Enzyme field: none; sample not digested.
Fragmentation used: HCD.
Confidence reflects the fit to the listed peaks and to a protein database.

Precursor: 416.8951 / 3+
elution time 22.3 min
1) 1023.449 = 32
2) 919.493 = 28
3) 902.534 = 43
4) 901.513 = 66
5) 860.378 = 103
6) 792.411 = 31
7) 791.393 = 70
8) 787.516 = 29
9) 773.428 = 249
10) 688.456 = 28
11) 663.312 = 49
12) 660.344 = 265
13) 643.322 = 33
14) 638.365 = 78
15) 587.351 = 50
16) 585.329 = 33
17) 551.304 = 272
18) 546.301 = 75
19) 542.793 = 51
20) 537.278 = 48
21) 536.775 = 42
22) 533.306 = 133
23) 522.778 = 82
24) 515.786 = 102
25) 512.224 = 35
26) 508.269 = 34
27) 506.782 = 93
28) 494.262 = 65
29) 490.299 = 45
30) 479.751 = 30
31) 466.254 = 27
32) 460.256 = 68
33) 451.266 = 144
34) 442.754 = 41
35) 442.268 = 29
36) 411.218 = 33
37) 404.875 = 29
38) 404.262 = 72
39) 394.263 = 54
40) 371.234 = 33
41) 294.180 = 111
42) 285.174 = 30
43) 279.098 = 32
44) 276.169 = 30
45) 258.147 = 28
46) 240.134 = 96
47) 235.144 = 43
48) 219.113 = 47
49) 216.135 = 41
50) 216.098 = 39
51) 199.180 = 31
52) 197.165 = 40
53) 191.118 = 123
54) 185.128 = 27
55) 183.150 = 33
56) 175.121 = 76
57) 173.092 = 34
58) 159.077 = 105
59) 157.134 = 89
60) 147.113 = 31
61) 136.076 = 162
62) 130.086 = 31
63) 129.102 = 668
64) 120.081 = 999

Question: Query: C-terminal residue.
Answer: Arginine, i.e. R.

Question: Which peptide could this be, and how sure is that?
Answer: {"FAEKINKNER": "99%"}

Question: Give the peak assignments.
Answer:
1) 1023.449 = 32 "none"
2) 919.493 = 28 "none"
3) 902.534 = 43 "none"
4) 901.513 = 66 "y7"
5) 860.378 = 103 "none"
6) 792.411 = 31 "none"
7) 791.393 = 70 "none"
8) 787.516 = 29 "none"
9) 773.428 = 249 "y6"
10) 688.456 = 28 "none"
11) 663.312 = 49 "none"
12) 660.344 = 265 "y5"
13) 643.322 = 33 "y5-NH3"
14) 638.365 = 78 "none"
15) 587.351 = 50 "none"
16) 585.329 = 33 "none"
17) 551.304 = 272 "y9^2"
18) 546.301 = 75 "y4"
19) 542.793 = 51 "y9-NH3^2"
20) 537.278 = 48 "none"
21) 536.775 = 42 "none"
22) 533.306 = 133 "none"
23) 522.778 = 82 "none"
24) 515.786 = 102 "y8^2"
25) 512.224 = 35 "none"
26) 508.269 = 34 "none"
27) 506.782 = 93 "y8-H2O^2"
28) 494.262 = 65 "none"
29) 490.299 = 45 "none"
30) 479.751 = 30 "none"
31) 466.254 = 27 "none"
32) 460.256 = 68 "none"
33) 451.266 = 144 "y7^2"
34) 442.754 = 41 "y7-NH3^2"
35) 442.268 = 29 "int(AEKI)"
36) 411.218 = 33 "prec-NH3^3"
37) 404.875 = 29 "none"
38) 404.262 = 72 "none"
39) 394.263 = 54 "none"
40) 371.234 = 33 "none"
41) 294.180 = 111 "none"
42) 285.174 = 30 "none"
43) 279.098 = 32 "none"
44) 276.169 = 30 "none"
45) 258.147 = 28 "int(EK)"
46) 240.134 = 96 "int(EK-H2O)"
47) 235.144 = 43 "none"
48) 219.113 = 47 "b2"
49) 216.135 = 41 "none"
50) 216.098 = 39 "none"
51) 199.180 = 31 "none"
52) 197.165 = 40 "none"
53) 191.118 = 123 "a2"
54) 185.128 = 27 "none"
55) 183.150 = 33 "none"
56) 175.121 = 76 "y1"
57) 173.092 = 34 "none"
58) 159.077 = 105 "none"
59) 157.134 = 89 "none"
60) 147.113 = 31 "none"
61) 136.076 = 162 "none"
62) 130.086 = 31 "none"
63) 129.102 = 668 "none"
64) 120.081 = 999 "F immonium"

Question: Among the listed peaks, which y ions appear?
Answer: y1, y4, y5, y6, y7, y8 and y9.

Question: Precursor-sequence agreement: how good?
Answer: That is an error of +1.0 ppm, since the calculated m/z is 416.8947.

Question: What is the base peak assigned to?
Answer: m/z 120.081 is labelled F immonium, which refers to the immonium ion of phenylalanine.